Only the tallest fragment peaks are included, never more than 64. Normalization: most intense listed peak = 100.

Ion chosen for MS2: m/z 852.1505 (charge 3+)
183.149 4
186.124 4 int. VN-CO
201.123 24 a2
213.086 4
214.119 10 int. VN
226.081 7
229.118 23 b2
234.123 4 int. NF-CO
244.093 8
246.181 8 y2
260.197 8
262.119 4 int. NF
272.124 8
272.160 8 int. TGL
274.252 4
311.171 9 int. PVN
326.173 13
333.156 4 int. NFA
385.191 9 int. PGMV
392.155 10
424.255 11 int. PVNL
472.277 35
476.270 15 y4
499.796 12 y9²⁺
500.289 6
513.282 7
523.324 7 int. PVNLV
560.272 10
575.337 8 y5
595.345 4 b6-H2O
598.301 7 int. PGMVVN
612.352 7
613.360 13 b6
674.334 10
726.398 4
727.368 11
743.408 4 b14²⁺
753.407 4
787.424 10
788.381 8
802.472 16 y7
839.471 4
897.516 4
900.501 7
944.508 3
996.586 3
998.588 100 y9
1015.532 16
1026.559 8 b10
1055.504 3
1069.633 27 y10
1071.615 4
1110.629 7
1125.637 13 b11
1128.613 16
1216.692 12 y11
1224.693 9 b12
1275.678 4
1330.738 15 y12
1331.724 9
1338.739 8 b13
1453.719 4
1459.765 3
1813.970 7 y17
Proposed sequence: VETGLLKPGMVVNFAPVNLVTEVK (confident)
Modified residues: none | Molecular formula: C117H196N28O33S | Theoretical neutral mass: 2553.4240 Da | Source protein: Elongation factor 1-alpha 2 (eEF1alpha2, P05303) | Position in protein: 267-290 | Neutral mass: 2553.430 Da

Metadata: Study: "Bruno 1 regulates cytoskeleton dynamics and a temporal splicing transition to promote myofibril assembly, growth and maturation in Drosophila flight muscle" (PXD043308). Source species: Drosophila melanogaster. Sample conditions: material: flight muscle. Protein digestion was performed with trypsin. The spectra come from Q Exactive HF, and fragmentation was by HCD.